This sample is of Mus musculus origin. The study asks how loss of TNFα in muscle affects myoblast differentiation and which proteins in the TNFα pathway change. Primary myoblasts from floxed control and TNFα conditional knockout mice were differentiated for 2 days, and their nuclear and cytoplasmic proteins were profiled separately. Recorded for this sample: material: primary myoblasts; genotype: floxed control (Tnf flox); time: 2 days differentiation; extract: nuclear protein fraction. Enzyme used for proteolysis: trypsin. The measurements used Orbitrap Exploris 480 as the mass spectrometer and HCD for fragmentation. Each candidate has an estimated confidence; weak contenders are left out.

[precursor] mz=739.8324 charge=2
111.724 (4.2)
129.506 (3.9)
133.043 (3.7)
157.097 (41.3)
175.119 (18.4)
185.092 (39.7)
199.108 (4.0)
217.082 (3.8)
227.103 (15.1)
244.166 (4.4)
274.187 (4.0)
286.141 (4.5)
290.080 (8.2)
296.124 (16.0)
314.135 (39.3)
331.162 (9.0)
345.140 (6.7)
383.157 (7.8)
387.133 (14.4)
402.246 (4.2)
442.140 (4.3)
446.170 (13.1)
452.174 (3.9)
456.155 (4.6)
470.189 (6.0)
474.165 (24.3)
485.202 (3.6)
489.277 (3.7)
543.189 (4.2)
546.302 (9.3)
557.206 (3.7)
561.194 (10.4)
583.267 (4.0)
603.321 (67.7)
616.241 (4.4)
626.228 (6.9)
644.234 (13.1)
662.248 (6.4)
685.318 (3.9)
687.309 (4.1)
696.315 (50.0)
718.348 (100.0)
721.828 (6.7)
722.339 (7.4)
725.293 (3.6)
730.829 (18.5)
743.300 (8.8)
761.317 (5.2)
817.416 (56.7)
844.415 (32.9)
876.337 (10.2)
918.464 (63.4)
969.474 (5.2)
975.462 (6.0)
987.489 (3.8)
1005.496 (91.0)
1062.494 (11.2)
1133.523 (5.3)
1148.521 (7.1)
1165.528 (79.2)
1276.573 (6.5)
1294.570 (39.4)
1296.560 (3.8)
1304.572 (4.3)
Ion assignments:
ion	m/z
Imm-C(cam)	133.043
a2	157.097
y1	175.119
b2	185.092
PE-CO internal	199.108
PE internal	227.103
y2	274.187
a3	286.141
EC[Carbamidomethyl] internal	290.080
b3-H2O	296.124
b3	314.135
PEC[Carbamidomethyl] internal	387.133
y3	402.246
a4	446.170
b4-H2O	456.155
b4	474.165
y4	489.277
b5-H2O	543.189
y5	546.302
b5	561.194
y11++	583.267
y6	603.321
b6-H2O	644.234
b6	662.248
y13-H2O++	687.309
y13++	696.315
y7	718.348
prec-H2O++	730.829
b7-H2O	743.300
b7	761.317
y8	817.416
b8	876.337
y9	918.464
y10-H2O	987.489
y10	1005.496
y11	1165.528
y12	1294.570
Assignment: SPEC[Carbamidomethyl]STVDGGSQVR (confidence 99%)
Formula: C57H95N19O25S
Intensity explained: 84%
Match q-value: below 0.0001
From protein: Protein phosphatase 1 regulatory subunit 12C (Ppp1r12c, Q3UMT1)
Location: 647-660
Measured neutral mass: 1477.650 Da
Order not fixed by the main ion series: none